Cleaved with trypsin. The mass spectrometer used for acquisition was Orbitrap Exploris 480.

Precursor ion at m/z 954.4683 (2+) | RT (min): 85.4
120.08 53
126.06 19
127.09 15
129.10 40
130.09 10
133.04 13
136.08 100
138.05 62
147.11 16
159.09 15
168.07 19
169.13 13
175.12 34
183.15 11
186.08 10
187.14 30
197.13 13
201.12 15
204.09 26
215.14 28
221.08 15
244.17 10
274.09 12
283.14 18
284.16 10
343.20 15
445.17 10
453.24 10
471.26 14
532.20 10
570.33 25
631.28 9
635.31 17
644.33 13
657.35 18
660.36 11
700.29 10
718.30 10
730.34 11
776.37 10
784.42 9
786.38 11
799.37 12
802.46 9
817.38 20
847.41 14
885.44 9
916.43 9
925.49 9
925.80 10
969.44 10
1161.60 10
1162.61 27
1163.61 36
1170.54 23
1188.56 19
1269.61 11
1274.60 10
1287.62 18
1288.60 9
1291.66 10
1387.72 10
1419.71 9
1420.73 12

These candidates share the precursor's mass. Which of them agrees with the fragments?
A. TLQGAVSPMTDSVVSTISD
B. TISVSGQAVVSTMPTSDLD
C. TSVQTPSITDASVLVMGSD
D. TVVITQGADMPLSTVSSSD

Choose A, TLQGAVSPMTDSVVSTISD. b and y ions matched in the spectrum: 9 for A, 1 for B, 3 for C and 2 for D.

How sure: confident, 99%
Matched peaks: 221.08 = y2, 215.14 = b2, 343.20 = b3, 471.26 = b5, 570.33 = b6, 657.35 = b7, 885.44 = b9, 1188.56 = b12, 1287.62 = b13, 197.13 = b2-18, 453.24 = b5-18, 1170.54 = b12-18, 1269.61 = b13-18, 187.14 = a2, 284.16 = int VSP, 532.20 = int PMTDS